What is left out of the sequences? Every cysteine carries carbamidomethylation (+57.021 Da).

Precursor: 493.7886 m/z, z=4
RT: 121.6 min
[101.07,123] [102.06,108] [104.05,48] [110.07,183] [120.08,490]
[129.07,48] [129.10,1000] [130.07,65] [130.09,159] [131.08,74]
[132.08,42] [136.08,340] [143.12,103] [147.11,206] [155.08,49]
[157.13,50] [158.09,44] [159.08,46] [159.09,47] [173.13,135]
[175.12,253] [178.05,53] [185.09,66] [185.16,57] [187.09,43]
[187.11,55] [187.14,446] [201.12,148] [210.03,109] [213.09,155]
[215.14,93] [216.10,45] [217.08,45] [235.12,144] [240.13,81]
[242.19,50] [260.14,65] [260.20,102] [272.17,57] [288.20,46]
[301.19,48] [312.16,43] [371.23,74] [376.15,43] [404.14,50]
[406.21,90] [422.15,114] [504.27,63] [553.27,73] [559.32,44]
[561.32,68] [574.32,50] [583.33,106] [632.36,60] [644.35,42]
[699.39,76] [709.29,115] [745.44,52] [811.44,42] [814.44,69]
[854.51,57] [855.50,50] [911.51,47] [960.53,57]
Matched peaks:
immonium Q: 101.07
immonium E: 102.06
y1-H2O: 129.10
y1-NH3: 130.09
y1: 147.11
a2: 187.14
b2: 215.14
y2-H2O: 242.19
y2: 260.20
y3-H2O: 371.23
y4: 504.27
y5: 632.36
y6: 745.44
y7-H2O: 855.50
y8: 960.53
Best match: TLKELGEKISQLKDELK (90%)
Modified residues: none
Chemical formula: C87H154N22O29
Precursor error: +0.0 ppm
Intensity explained: 38%
Bonds covered: 7 of 16
Source protein: RNA-binding protein 27 (RBM27, Q9P2N5)
Protein's organism: Homo sapiens
Neutral mass: 1971.125 Da
Order not shown by the fragments: T1-L2, K3-I9, S10-Q11, D14-E15

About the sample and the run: Taxon: Homo sapiens. The sample: material: peripheral blood mononuclear cells; treatment: inflammatory stimulation plus dexamethasone; extract: nuclear proteins; method: Q Exactive LC-MS/MS. The enzyme used for digestion was trypsin. The technique used to fragment the peptides was HCD.